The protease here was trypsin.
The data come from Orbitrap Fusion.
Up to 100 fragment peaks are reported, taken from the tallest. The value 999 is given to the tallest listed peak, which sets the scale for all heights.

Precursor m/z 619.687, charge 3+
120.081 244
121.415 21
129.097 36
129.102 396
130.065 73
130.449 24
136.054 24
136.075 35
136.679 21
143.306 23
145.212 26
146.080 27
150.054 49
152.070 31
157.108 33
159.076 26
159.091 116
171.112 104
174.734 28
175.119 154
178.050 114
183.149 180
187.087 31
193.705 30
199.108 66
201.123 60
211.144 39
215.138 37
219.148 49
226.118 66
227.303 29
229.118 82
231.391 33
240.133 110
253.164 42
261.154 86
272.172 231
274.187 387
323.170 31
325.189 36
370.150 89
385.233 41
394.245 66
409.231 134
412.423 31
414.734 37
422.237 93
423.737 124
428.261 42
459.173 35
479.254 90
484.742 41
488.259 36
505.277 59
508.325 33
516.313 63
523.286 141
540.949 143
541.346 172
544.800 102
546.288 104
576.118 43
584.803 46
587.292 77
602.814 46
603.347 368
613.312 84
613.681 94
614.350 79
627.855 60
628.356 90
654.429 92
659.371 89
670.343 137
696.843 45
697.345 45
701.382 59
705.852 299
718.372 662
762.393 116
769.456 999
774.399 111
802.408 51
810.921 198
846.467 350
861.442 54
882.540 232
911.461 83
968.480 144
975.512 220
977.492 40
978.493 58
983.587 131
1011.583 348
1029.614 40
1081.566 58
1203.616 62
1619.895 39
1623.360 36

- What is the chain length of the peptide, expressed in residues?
  Number of residues: 16.

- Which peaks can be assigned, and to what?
  175.119 -> y1, 274.187 -> y2, 516.313 -> y4, 603.347 -> y5, 718.372 -> y6, 846.467 -> y7, 423.737 -> y7 2+, 975.512 -> y8, 488.259 -> y8 2+, 544.800 -> y9 2+, 1203.616 -> y10, 428.261 -> b4, 541.346 -> b5, 654.429 -> b6, 769.456 -> b7, 385.233 -> b7 2+, 882.540 -> b8, 1011.583 -> b9, 627.855 -> b11 2+, 157.108 -> y1-H2O, 414.734 -> y7-H2O 2+, 479.254 -> y8-H2O 2+, 253.164 -> b2-NH3, 983.587 -> a9, 613.681 -> precursor-H2O 3+, 159.076 -> int(SA), 201.123 -> int(SL), 229.118 -> int(LD), 628.356 -> b11 2+ iso1

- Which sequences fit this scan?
  LRSALLDLEKDSLEVR
Estimated confidence: 0.99

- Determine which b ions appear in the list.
  b4, b5, b6, b7, b8, b9 and b11.

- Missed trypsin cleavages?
  Yes, 2; the enzyme did not cut after R2 and K10.

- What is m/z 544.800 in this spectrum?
  The peak at m/z 544.800 is assigned to y9 2+, which represents the last 9 residues (LEKDSLEVR), charge 2+.